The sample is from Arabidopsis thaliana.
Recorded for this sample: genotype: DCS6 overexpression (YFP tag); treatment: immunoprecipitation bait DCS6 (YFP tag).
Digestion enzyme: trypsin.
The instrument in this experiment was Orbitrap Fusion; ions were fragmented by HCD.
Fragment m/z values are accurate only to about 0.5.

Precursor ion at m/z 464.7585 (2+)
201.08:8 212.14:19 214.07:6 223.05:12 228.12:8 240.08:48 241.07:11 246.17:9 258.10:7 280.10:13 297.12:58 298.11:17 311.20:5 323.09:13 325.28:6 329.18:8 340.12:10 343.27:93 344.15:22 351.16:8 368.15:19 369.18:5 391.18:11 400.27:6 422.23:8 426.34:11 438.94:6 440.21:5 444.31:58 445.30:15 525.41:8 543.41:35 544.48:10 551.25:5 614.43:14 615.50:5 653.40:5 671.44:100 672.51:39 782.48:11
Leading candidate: EQGAVTPVK, probability 90%; alternatively QEGAVTPVK, probability 10%
The fragments do not clearly separate these candidates.
Modifications: none
Formula: C40H69N11O14
Calculated monoisotopic mass: 927.5025 Da
Intensity explained: 75%
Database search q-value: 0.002
Neutral mass: 927.502 Da
Order not shown by the fragments: V8-K9
Interpreted peaks (best match): y7 = 671.44 | y3 = 343.27 | y4 = 444.31 | b3-H2O = 297.12 | b2-H2O = 240.08 | y7 M+1 = 672.51 | y5 = 543.41 | b4-H2O = 368.15 | y4 M+1 = 445.30 | y6 = 614.43 | b8 or y8-NH3 = 782.48 | y4-H2O = 426.34 | y5 M+1 = 544.48 | y2 = 246.17 | y5-H2O = 525.41 | y2-H2O = 228.12 | b2 = 258.10 | y8++ = 400.27 | y3-H2O = 325.28 | y7-H2O = 653.40 | y6 M+1 = 615.50